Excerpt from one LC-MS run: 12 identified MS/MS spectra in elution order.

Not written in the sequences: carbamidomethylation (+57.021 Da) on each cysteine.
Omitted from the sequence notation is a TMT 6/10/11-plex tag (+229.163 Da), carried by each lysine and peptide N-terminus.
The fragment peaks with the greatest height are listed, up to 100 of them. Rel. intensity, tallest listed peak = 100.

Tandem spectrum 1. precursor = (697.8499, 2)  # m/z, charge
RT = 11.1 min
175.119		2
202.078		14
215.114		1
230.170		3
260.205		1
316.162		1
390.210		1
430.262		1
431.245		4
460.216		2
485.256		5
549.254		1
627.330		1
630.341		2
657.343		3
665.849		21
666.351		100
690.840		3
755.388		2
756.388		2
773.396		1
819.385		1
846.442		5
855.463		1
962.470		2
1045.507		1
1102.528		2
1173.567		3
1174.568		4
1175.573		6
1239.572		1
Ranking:
* GM[Oxidation]DAAQVSGTGR | 0.90
PTMs: oxidation on M2
Chemical formula: C52[13C]4H96N17[15N]O21S
Theoretical neutral mass: 1393.6823 Da
Explained intensity: 23%
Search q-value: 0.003
Explained peaks: 175.12 [y1] | 215.11 [y2-NH3] | 230.17 [cleaved tag] | 316.16 [y3-NH3] | 390.21 [y4] | 460.22 [y5-NH3] | 485.26 [b3-CH4SO] | 549.25 [b3] | 627.33 [b5-CH4SO] | 665.85 [parent-CH4SO++] | 755.39 [b6-CH4SO] | 819.39 [b6] | 846.44 [y9]

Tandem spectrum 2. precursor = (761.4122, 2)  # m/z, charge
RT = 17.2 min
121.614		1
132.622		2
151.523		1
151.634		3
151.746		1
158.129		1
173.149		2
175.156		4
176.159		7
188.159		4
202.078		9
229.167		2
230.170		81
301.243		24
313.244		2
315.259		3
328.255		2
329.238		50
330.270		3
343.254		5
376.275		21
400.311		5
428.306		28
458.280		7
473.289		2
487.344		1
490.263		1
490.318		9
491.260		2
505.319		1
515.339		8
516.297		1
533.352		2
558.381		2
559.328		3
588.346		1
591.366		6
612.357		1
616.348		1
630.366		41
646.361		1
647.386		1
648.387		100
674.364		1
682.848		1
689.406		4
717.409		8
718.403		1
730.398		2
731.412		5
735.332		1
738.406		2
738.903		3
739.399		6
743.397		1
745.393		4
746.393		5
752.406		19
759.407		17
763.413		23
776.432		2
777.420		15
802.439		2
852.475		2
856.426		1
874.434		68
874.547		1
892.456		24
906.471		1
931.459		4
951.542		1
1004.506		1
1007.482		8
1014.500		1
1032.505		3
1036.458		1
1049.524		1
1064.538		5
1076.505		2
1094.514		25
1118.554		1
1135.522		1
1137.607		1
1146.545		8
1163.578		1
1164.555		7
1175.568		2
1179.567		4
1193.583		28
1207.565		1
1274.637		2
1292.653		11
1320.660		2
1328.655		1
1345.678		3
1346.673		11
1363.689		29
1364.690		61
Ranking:
* IDGTEGSQEK | 0.90
PTMs: only the fixed ones
Chemical formula: C58[13C]8H110N14[15N]2O24
Theoretical neutral mass: 1520.8088 Da
Explained intensity: 18%
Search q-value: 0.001
Explained peaks: 230.17 [cleaved tag] | 315.26 [a1] | 343.25 [b1] | 376.28 [y1] | 458.28 [b2] | 505.32 [y2] | 616.35 [b4] | 745.39 [b5] | 752.41 [parent-H2O++] | 906.47 [y6] | 1064.54 [y8] | 1118.55 [a9] | 1146.55 [b9] | 1179.57 [y9]

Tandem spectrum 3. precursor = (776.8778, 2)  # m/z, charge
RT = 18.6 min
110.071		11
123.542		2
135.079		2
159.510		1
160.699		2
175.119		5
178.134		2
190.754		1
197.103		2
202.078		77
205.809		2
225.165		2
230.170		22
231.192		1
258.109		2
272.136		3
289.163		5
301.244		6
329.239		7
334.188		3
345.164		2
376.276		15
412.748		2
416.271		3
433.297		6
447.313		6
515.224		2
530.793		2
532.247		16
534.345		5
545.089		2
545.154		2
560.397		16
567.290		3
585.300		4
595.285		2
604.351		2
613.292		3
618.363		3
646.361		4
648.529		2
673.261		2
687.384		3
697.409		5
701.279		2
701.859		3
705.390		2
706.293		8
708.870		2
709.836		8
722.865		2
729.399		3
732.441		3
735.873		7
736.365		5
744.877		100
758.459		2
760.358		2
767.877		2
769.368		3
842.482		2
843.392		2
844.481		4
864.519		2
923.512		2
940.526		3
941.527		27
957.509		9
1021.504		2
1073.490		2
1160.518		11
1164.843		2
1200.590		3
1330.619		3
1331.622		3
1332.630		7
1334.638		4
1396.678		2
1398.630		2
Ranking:
* VSTEM[Oxidation]LDNENR | 0.90
PTMs: oxidation on M5
Chemical formula: C59[13C]4H106N17[15N]O25S
Theoretical neutral mass: 1551.7402 Da
Explained intensity: 42%
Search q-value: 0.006
Explained peaks: 175.12 [y1] | 230.17 [cleaved tag] | 272.14 [y2-NH3] | 289.16 [y2] | 301.24 [a1] | 329.24 [b1] | 416.27 [b2] | 515.22 [y4-NH3] | 532.25 [y4] | 618.36 [a4] | 646.36 [b4] | 729.40 [b5-CH4SO] | 744.88 [parent-CH4SO++] | 760.36 [y6] | 767.88 [parent-H2O++] | 842.48 [b6-CH4SO] | 843.39 [y7-CH4SO] | 957.51 [b7-CH4SO] | 1021.50 [b7] | 1073.49 [y9-CH4SO] | 1160.52 [y10-CH4SO] | 1200.59 [b9-CH4SO]

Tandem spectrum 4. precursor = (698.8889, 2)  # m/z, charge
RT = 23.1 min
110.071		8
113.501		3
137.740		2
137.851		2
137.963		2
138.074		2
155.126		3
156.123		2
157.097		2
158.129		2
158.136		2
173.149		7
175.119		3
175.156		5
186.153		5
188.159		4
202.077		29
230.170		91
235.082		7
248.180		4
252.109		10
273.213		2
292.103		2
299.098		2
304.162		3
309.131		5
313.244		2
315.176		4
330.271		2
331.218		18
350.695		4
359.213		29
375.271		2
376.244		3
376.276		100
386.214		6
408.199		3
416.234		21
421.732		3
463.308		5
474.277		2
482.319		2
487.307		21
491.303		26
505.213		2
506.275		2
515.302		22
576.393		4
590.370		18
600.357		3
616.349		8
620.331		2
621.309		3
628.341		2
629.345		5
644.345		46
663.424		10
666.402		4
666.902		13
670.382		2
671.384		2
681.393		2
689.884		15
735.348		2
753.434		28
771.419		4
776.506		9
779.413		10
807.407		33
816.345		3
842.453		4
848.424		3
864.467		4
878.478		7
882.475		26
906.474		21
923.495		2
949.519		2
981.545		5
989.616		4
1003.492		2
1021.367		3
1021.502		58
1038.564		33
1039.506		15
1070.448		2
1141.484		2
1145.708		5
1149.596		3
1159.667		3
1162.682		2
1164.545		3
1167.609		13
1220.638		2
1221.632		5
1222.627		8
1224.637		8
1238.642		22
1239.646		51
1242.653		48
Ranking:
* EGVEYVDK | 0.99
PTMs: only the fixed ones
Chemical formula: C57[13C]8H103N11[15N]2O20
Theoretical neutral mass: 1395.7651 Da
Explained intensity: 60%
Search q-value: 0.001
Explained peaks: 157.10 [int GV] | 230.17 [cleaved tag] | 331.22 [a1] | 359.21 [b1] | 376.28 [y1] | 416.23 [b2] | 474.28 [y2-NH3] | 487.31 [a3] | 491.30 [y2] | 515.30 [b3] | 590.37 [y3] | 616.35 [a4] | 644.35 [b4] | 689.88 [parent-H2O++] | 753.43 [y4] | 779.41 [a5] | 807.41 [b5] | 864.47 [y5-H2O] | 878.48 [a6] | 882.48 [y5] | 906.47 [b6] | 981.55 [y6] | 1003.49 [b7-H2O] | 1021.50 [b7] | 1038.56 [y7]

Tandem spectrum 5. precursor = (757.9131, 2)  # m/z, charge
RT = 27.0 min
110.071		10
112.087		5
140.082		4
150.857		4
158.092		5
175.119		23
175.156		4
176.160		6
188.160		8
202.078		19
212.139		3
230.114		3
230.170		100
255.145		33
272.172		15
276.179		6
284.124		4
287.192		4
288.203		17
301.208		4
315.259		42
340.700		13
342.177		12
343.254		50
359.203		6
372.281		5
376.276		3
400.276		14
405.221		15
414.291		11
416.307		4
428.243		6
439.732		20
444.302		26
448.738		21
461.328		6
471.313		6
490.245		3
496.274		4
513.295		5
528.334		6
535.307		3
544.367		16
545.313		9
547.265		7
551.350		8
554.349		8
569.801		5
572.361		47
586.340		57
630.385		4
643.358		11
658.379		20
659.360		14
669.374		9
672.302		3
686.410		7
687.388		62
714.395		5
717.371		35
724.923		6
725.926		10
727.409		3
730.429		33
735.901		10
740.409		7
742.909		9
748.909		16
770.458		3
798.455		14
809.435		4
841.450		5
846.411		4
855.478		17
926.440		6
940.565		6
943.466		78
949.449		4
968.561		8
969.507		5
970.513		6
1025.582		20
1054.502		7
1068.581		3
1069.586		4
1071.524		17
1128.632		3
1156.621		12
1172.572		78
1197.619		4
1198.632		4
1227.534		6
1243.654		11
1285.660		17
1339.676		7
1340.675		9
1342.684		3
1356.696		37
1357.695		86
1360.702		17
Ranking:
* ITQPEGLGMSPR | 0.99
PTMs: only the fixed ones
Chemical formula: C62[13C]4H112N17[15N]O20S
Theoretical neutral mass: 1513.8126 Da
Explained intensity: 50%
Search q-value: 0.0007
Explained peaks: 112.09 [R-NH3 immonium] | 158.09 [y1-NH3] | 175.12 [y1] | 230.11 [int TQ] | 230.17 [cleaved tag] | 255.15 [y2-NH3] | 272.17 [y2] | 284.12 [int PEG] | 315.26 [a1] | 342.18 [y3-NH3] | 343.25 [b1] | 359.20 [y3] | 416.31 [a2] | 444.30 [b2] | 490.25 [y4] | 544.37 [a3] | 547.27 [y5] | 554.35 [b3-H2O] | 572.36 [b3] | 717.37 [y7] | 748.91 [parent-H2O++] | 770.46 [a5] | 798.46 [b5] | 846.41 [y8] | 855.48 [b6] | 926.44 [y9-NH3] | 940.57 [a7] | 943.47 [y9] | 968.56 [b7] | 1025.58 [b8] | 1054.50 [y10-NH3] | 1071.52 [y10] | 1128.63 [a9] | 1156.62 [b9] | 1172.57 [y11] | 1243.65 [b10]

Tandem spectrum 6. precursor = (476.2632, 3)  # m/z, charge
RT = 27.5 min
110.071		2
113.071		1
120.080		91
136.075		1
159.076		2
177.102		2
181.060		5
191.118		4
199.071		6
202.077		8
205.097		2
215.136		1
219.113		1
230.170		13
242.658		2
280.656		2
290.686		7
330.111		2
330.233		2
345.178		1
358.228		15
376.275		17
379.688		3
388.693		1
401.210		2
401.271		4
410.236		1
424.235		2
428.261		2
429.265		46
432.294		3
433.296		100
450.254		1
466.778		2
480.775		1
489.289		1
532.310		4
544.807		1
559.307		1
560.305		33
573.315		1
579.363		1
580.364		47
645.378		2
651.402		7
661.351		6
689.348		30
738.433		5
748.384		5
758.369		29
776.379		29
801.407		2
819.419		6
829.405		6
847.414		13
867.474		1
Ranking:
* QAMESAFGK | 0.99
PTMs: only the fixed ones
Chemical formula: C57[13C]8H105N13[15N]2O18S
Theoretical neutral mass: 1425.7692 Da
Explained intensity: 90%
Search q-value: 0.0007
Explained peaks: 120.08 [F immonium] | 159.08 [int SA] | 177.10 [int FG-CO] | 191.12 [int AF-CO] | 205.10 [int FG] | 219.11 [int AF] | 230.17 [cleaved tag] | 290.69 [y3++] | 330.23 [a1] | 358.23 [b1] | 376.28 [y1] | 401.27 [a2] | 429.27 [b2] | 433.30 [y2] | 532.31 [a3] | 560.31 [b3] | 580.36 [y3] | 651.40 [y4] | 661.35 [a4] | 689.35 [b4] | 738.43 [y5] | 748.38 [a5] | 758.37 [b5-H2O] | 776.38 [b5] | 819.42 [a6] | 829.41 [b6-H2O] | 847.41 [b6] | 867.47 [y6]

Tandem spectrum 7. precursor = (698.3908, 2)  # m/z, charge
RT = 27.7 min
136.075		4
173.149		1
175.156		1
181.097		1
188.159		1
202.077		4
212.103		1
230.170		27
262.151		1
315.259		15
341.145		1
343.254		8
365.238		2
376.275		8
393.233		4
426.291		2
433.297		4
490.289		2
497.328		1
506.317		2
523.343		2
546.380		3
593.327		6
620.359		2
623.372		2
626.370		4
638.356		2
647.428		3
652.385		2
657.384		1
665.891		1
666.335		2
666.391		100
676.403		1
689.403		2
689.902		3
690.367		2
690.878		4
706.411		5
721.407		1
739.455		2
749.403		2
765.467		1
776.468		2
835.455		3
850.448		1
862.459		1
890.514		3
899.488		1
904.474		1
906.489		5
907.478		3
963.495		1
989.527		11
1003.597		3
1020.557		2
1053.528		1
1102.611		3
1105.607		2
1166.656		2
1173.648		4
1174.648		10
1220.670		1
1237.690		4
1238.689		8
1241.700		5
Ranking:
* IM[Oxidation]AELCGK | 0.99
PTMs: oxidation on M2
Chemical formula: C54[13C]8H108N12[15N]2O17S2
Theoretical neutral mass: 1394.7667 Da
Explained intensity: 64%
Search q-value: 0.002
Explained peaks: 230.17 [cleaved tag] | 315.26 [a1] | 343.25 [b1] | 376.28 [y1] | 426.29 [b2-CH4SO] | 433.30 [y2] | 490.29 [b2] | 497.33 [b3-CH4SO] | 593.33 [y3] | 626.37 [b4-CH4SO] | 666.39 [parent-CH4SO++] | 690.37 [b4] | 706.41 [y4] | 739.46 [b5-CH4SO] | 835.46 [y5] | 899.49 [b6-CH4SO] | 906.49 [y6] | 989.53 [y7-CH4SO] | 1053.53 [y7]

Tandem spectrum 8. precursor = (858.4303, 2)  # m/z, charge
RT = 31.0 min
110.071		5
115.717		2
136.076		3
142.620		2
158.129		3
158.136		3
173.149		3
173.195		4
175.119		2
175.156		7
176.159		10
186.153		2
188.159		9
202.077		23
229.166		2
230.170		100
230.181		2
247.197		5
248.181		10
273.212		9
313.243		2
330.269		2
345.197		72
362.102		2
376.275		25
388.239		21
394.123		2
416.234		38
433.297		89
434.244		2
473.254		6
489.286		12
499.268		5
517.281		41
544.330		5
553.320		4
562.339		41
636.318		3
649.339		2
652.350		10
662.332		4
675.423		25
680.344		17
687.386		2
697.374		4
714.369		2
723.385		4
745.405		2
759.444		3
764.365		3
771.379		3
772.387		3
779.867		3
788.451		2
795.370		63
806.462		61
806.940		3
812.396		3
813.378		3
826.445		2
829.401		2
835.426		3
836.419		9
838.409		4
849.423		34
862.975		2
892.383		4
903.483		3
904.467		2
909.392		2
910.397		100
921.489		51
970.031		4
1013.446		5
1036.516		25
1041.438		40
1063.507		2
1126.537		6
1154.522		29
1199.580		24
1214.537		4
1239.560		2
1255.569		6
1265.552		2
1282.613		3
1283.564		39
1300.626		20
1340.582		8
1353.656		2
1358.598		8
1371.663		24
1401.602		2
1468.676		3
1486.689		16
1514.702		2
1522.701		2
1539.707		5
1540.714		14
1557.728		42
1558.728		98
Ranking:
* DATYDDMLEGK | 0.99
PTMs: only the fixed ones
Chemical formula: C68[13C]8H120N14[15N]2O26S
Theoretical neutral mass: 1714.8489 Da
Explained intensity: 73%
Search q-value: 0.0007
Explained peaks: 136.08 [Y immonium] | 230.17 [cleaved tag] | 345.20 [b1] | 362.10 [int DDM] | 376.28 [y1] | 388.24 [a2] | 394.12 [int YDD] | 416.23 [b2] | 433.30 [y2] | 489.29 [a3] | 499.27 [b3-H2O] | 517.28 [b3] | 544.33 [y3-H2O] | 562.34 [y3] | 652.35 [a4] | 662.33 [b4-H2O] | 675.42 [y4] | 680.34 [b4] | 788.45 [y5-H2O] | 795.37 [b5] | 806.46 [y5] | 849.42 [parent-H2O++] | 892.38 [b6-H2O] | 903.48 [y6-H2O] | 904.47 [y6-NH3] | 910.40 [b6] | 921.49 [y6] | 1013.45 [a7] | 1036.52 [y7] | 1041.44 [b7] | 1154.52 [b8] | 1199.58 [y8] | 1255.57 [a9] | 1265.55 [b9-H2O] | 1282.61 [y9-H2O] | 1283.56 [b9] | 1300.63 [y9] | 1340.58 [b10] | 1353.66 [y10-H2O] | 1371.66 [y10]

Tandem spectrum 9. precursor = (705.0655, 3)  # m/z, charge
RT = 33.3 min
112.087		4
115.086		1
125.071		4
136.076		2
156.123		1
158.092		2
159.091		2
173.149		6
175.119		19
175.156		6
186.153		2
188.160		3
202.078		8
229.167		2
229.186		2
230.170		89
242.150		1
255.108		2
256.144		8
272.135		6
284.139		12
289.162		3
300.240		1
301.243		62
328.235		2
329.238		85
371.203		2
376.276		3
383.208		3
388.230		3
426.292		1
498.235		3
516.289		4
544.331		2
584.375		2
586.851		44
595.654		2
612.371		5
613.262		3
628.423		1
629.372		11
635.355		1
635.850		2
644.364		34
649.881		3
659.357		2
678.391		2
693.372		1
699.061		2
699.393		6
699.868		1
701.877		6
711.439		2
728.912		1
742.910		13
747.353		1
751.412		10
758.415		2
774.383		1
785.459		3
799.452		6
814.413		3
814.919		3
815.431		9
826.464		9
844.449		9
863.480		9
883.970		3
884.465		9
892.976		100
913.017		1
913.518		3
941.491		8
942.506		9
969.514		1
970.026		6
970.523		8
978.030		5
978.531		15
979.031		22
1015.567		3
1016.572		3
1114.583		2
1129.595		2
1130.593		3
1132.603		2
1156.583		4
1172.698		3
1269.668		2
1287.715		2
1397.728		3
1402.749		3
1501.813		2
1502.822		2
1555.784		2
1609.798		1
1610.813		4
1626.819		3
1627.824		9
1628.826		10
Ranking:
* VPWVDDKGEIQVNR | 0.99
PTMs: only the fixed ones
Chemical formula: C89[13C]8H155N23[15N]2O27
Theoretical neutral mass: 2112.1733 Da
Explained intensity: 79%
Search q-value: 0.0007
Explained peaks: 112.09 [R-NH3 immonium] | 158.09 [y1-NH3] | 159.09 [W immonium] | 175.12 [y1] | 230.17 [cleaved tag] | 242.15 [int IQ] | 256.14 [int PW-CO] | 272.14 [y2-NH3] | 284.14 [int PW] | 289.16 [y2] | 301.24 [a1] | 329.24 [b1] | 371.20 [y3-NH3] | 383.21 [int PWV] | 388.23 [y3] | 426.29 [b2] | 498.24 [int PWVD] | 516.29 [y4] | 544.33 [int KGE] | 584.38 [a3] | 586.85 [y8++] | 595.65 [y13+++] | 612.37 [b3] | 613.26 [int PWVDD] | 629.37 [y5] | 635.36 [y9-H2O++] | 635.85 [y9-NH3++] | 644.36 [y9++] | 649.88 [b7++] | 659.36 [int DKGE] | 678.39 [b8++] | 699.06 [parent-H2O+++] | 699.39 [parent-NH3+++] | 701.88 [y10++] | 711.44 [b4] | 742.91 [b9++] | 751.41 [y11++] | 758.42 [y6] | 799.45 [b10++] | 815.43 [y7] | 826.46 [b5] | 844.45 [y12++] | 863.48 [b11++] | 883.97 [y13-H2O++] | 884.47 [y13-NH3++] | 892.98 [y13++] | 913.02 [b12++] | 941.49 [b6] | 970.52 [int PWVDDK] | 1172.70 [y8] | 1287.72 [y9] | 1402.75 [y10] | 1501.81 [y11] | 1502.82 [y11 M+1]

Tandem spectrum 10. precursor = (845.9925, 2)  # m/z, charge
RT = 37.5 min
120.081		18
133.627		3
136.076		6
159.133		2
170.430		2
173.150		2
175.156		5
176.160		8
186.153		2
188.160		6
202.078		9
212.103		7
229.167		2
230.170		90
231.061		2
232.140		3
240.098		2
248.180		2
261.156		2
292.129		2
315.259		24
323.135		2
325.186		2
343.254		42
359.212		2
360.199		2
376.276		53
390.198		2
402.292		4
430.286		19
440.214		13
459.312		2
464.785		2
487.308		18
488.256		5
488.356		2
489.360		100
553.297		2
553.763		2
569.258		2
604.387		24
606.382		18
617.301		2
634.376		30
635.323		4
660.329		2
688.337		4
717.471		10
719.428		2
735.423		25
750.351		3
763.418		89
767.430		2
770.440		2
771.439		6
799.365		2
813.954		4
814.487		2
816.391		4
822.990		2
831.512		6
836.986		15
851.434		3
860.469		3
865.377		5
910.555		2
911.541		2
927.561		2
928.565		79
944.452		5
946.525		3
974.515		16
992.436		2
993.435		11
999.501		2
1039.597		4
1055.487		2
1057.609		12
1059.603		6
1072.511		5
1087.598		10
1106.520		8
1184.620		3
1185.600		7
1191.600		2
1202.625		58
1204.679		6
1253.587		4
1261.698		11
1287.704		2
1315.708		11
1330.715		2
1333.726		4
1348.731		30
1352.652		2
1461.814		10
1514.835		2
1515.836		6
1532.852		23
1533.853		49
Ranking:
* LSGFEPNIDIK | 0.99
PTMs: only the fixed ones
Chemical formula: C72[13C]8H129N15[15N]2O22
Theoretical neutral mass: 1689.9707 Da
Explained intensity: 77%
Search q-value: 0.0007
Explained peaks: 120.08 [F immonium] | 212.10 [int PN] | 230.17 [cleaved tag] | 292.13 [int SGF] | 315.26 [a1] | 325.19 [int PNI] | 343.25 [b1] | 376.28 [y1] | 402.29 [a2] | 430.29 [b2] | 440.21 [int PNID] | 459.31 [a3] | 464.79 [y6++] | 487.31 [b3] | 489.36 [y2] | 553.30 [int PNIDI] | 604.39 [y3] | 606.38 [a4] | 634.38 [b4] | 717.47 [y4] | 735.42 [a5] | 763.42 [b5] | 814.49 [y5-NH3] | 831.51 [y5] | 836.99 [parent-H2O++] | 860.47 [b6] | 910.56 [y6-H2O] | 911.54 [y6-NH3] | 928.57 [y6] | 946.53 [a7] | 974.52 [b7] | 1039.60 [y7-H2O] | 1057.61 [y7] | 1059.60 [a8] | 1087.60 [b8] | 1184.62 [b9-H2O] | 1185.60 [b9-NH3] | 1202.63 [b9] | 1204.68 [y8] | 1261.70 [y9] | 1315.71 [b10] | 1330.72 [y10-H2O] | 1348.73 [y10]

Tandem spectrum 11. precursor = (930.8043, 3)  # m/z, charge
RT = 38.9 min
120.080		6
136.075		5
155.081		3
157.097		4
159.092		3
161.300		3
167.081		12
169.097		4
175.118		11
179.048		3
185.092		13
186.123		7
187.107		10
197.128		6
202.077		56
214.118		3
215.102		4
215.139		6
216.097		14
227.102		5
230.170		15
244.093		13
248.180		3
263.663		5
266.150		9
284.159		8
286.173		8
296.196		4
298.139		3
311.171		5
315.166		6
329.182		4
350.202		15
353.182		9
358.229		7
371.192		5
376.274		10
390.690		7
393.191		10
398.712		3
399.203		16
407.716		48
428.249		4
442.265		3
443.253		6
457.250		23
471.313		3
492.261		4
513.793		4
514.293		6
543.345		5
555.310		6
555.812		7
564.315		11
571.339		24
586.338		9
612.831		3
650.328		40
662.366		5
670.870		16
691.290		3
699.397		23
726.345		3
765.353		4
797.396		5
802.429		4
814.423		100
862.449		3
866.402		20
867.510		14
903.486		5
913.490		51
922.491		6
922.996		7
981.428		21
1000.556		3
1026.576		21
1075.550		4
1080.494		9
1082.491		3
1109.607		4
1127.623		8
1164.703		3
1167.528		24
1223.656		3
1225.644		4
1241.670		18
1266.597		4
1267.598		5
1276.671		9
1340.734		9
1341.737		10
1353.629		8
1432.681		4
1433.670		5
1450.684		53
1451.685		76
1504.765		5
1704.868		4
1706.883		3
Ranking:
* GGNLQDVLTNVPSVSVDTDGTVSMR | 0.90
PTMs: only the fixed ones
Chemical formula: C113[13C]4H197N32[15N]O43S
Theoretical neutral mass: 2789.4068 Da
Explained intensity: 64%
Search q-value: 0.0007
Explained peaks: 157.10 [int PS-CO] | 167.08 [int PS-H2O] | 169.10 [int SV-H2O] | 175.12 [y1] | 185.09 [int PS] | 186.12 [int NV-CO] | 187.11 [int SV] | 197.13 [int VP] | 214.12 [int NV] | 215.10 [int DV] | 215.14 [int LT] | 216.10 [int TN] | 230.17 [cleaved tag] | 244.09 [int QD] | 266.15 [int VPS-H2O] | 284.16 [int VPS] | 311.17 [int NVP] | 315.17 [int TNV] | 329.18 [int LTN] | 371.19 [int PSVS] | 393.19 [y3] | 428.25 [int VLTN] | 492.26 [y4] | 543.35 [a4] | 571.34 [b4] | 650.33 [y6] | 699.40 [b5] | 765.35 [y7] | 797.40 [b6-NH3] | 814.42 [b6] | 866.40 [y8] | 913.49 [b7] | 981.43 [y9] | 1026.58 [b8] | 1080.49 [y10] | 1109.61 [b9-H2O] | 1127.62 [b9] | 1167.53 [y11] | 1223.66 [b10-H2O] | 1241.67 [b10] | 1266.60 [y12] | 1267.60 [y12 M+1] | 1340.73 [b11] | 1341.74 [b11 M+1] | 1353.63 [y13] | 1432.68 [y14-H2O] | 1450.68 [y14] | 1451.69 [y14 M+1]

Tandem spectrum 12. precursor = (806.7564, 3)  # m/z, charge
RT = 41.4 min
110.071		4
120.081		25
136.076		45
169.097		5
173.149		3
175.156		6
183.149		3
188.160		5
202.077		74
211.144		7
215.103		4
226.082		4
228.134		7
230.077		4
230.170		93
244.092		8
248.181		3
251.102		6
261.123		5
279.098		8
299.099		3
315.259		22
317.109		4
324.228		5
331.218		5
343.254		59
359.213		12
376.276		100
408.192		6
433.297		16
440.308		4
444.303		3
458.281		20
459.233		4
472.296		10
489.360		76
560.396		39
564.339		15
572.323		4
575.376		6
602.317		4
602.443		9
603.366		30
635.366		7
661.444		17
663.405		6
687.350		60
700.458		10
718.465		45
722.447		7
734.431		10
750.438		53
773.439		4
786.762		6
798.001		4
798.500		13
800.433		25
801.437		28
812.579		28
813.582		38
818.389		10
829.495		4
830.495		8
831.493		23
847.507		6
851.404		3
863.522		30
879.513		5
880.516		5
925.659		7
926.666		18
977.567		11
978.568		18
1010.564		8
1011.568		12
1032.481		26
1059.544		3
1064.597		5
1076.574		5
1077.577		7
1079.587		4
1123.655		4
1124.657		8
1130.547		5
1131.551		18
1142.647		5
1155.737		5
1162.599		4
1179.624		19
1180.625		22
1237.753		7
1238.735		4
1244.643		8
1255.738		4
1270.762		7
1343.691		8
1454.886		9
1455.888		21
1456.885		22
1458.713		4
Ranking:
* LPYFLNSDYDNEGTALK | 0.99
PTMs: only the fixed ones
Chemical formula: C105[13C]8H170N22[15N]2O34
Theoretical neutral mass: 2417.2520 Da
Explained intensity: 52%
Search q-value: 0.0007
Explained peaks: 120.08 [F immonium] | 136.08 [Y immonium] | 226.08 [int NE-H2O] | 228.13 [int LN] | 230.08 [int DN] | 230.17 [cleaved tag] | 244.09 [int NE] | 251.10 [int DY-CO] | 261.12 [int PY] | 279.10 [int DY] | 299.10 [int NSD-H2O] | 315.26 [a1] | 317.11 [int NSD] | 343.25 [b1] | 376.28 [y1] | 408.19 [int PYF] | 440.31 [b2] | 489.36 [y2] | 560.40 [y3] | 575.38 [a3] | 603.37 [b3] | 661.44 [y4] | 700.46 [y5-H2O] | 718.47 [y5] | 722.45 [a4] | 750.44 [b4] | 829.50 [y6-H2O] | 847.51 [y6] | 863.52 [b5] | 977.57 [b6] | 1059.54 [y8-NH3] | 1064.60 [b7] | 1076.57 [y8] | 1162.60 [b8-NH3] | 1179.62 [b8] | 1180.63 [b8 M+1]

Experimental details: The sample analysed here came from Chryseobacterium sp. P567. Recorded for this sample: strain: WX1; material: cells; time: 24 h; medium: doxycycline degradation medium. Digestion of the proteins employed trypsin. Spectra were acquired by HCD fragmentation; the instrument was Orbitrap Exploris 480.